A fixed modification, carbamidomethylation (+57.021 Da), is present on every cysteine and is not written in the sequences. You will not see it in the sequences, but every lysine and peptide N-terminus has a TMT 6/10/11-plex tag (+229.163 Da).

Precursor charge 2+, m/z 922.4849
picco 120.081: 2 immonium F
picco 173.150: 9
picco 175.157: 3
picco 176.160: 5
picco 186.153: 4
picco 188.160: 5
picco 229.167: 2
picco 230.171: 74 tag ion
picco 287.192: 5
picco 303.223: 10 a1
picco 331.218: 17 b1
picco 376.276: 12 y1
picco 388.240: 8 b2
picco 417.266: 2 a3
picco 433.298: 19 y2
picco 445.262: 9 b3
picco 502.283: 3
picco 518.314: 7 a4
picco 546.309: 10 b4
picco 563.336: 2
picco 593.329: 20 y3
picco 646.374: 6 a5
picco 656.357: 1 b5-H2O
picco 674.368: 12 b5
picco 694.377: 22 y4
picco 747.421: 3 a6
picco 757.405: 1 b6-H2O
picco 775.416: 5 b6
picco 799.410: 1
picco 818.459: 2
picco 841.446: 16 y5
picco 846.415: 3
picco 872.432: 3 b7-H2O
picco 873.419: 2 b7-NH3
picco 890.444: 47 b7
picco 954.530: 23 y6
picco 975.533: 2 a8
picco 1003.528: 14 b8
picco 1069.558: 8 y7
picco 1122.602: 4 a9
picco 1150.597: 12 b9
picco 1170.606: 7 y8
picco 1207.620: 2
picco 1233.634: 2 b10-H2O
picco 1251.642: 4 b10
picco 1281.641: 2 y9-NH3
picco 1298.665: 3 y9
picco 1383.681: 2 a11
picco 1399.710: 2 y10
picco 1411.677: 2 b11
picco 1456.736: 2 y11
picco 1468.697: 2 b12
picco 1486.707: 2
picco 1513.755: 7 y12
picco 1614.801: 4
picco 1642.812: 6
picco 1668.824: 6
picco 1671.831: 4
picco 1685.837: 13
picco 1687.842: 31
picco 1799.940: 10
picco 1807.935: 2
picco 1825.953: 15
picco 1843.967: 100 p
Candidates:
- TGGTQTDLFTCGK | 99%
Precursor error: +0.1 ppm; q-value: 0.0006

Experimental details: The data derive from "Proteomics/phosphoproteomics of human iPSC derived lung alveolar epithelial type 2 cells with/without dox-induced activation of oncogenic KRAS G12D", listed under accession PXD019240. The sample is from Homo sapiens. Conditions of this sample: strain: iPSC line with NKX2-1 GFP and SFTPC tdTomato reporters; material: iPSC-derived alveolar epithelial type 2 cells; genotype: doxycycline-inducible KRAS G12D in AAVS1; extract: whole proteome; tmt mix: doxycycline vs vehicle. Digestion: trypsin. Mass spectrometer used: Q Exactive HF-X. Multiply charged fragments may be listed at their singly charged m/z, since the data were charge-deconvoluted.